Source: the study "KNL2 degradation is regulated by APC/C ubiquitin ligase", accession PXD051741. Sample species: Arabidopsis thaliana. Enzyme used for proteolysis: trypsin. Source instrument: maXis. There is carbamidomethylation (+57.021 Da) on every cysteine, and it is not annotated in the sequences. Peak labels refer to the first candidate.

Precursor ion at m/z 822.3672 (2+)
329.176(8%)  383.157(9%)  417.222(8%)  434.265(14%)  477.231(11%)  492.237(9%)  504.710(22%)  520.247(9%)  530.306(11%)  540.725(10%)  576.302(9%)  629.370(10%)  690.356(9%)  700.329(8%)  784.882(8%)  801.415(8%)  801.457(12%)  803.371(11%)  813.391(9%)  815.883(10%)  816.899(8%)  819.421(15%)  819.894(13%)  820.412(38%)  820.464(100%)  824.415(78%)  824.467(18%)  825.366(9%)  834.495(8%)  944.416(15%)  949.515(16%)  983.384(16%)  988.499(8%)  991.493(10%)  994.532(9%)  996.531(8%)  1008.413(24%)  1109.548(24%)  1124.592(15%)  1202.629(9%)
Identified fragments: 434.265 y4, 834.495 y8, 949.515 y9 +D, 1109.548 y10 +C
Interpretation: SDSNMCDSLSISSLK (0.90)
PTMs: only the fixed ones; Precursor mass error: +1.2 ppm; Explained intensity: 10%; Cleavages seen: 4 of 14; Order not fixed by the main ion series: S1-M5, S8-I11, S12-K15